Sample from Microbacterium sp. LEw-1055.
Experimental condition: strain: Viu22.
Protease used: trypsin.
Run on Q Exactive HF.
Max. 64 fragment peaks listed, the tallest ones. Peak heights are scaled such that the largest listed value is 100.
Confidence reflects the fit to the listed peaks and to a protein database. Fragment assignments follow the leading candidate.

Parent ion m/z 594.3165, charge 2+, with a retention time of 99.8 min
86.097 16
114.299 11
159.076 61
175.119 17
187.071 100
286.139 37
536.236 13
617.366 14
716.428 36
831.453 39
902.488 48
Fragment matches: 175.119 = y1 +R; 617.366 = y5; 716.428 = y6 +V; 831.453 = y7 +D; 902.488 = y8 +A; 187.071 = b2 +DA; 286.139 = b3 +V; 159.076 = a2; 86.097 = immonium L/I
Call: DAVADVIESLR (prob. 0.99)
Modified residues: none; Elemental formula: C50H86N14O19; Calculated monoisotopic mass: 1186.6194 Da; Explained intensity: 94%; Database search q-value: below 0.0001